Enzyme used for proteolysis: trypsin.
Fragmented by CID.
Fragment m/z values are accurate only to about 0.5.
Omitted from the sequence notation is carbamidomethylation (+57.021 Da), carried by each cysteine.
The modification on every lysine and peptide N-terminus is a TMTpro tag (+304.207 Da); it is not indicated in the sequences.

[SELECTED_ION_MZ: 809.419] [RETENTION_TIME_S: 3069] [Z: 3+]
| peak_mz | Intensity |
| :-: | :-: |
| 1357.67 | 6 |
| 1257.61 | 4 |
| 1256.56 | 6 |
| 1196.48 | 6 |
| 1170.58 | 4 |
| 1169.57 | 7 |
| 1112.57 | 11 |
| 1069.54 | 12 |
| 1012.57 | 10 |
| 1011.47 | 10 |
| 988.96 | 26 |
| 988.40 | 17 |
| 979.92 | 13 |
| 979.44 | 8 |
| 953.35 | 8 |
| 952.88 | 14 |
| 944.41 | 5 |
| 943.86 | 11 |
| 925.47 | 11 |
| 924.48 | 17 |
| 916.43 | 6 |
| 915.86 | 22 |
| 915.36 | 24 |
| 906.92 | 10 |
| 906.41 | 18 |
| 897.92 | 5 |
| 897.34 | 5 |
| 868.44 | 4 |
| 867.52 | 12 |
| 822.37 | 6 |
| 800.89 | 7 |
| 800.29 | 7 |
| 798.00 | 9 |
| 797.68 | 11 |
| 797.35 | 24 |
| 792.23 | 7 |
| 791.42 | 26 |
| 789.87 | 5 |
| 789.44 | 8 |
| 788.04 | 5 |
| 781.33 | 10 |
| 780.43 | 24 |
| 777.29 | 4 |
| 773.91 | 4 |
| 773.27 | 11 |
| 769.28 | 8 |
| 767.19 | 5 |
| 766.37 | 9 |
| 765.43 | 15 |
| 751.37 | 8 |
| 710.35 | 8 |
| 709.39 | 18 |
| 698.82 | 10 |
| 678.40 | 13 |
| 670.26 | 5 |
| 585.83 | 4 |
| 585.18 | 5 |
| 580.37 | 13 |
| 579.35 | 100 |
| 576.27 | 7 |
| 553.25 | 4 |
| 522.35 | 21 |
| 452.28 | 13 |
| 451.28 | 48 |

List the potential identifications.
FTGVASGSTGSTGSCSVGAK 99%

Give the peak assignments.
y1	451.28
y2	522.35
b2	553.25
b10-H2O(2+)	576.27
y3	579.35
y3 M+1	580.37
y4	678.40
b13-H2O(2+)	698.82
b4	709.39
b4 M+1	710.35
b14(2+)	751.37
y5	765.43
y5 M+1	766.37
b5	780.43
b5 M+1	781.33
b15-H2O(2+)	822.37
b6	867.52
b6 M+1	868.44
b7-H2O	906.41
b7	924.48
y6	925.47
b18(2+)	952.88
b19(2+)	988.96
b8	1011.47
y8	1069.54
b9	1112.57
b10	1169.57
b11	1256.56
b12	1357.67

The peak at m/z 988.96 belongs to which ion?
What appears at m/z 988.96 is b19(2+), namely the first 19 residues (FTGVASGSTGSTGSCSVGA), charge 2+.

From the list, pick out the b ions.
b2, b4, b5, b6, b7, b8, b9, b10, b11, b12, b14, b18 and b19.

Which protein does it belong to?
Serine/threonine-protein kinase tousled-like 1 (TLK1, Q9UKI8), residues 67 to 86.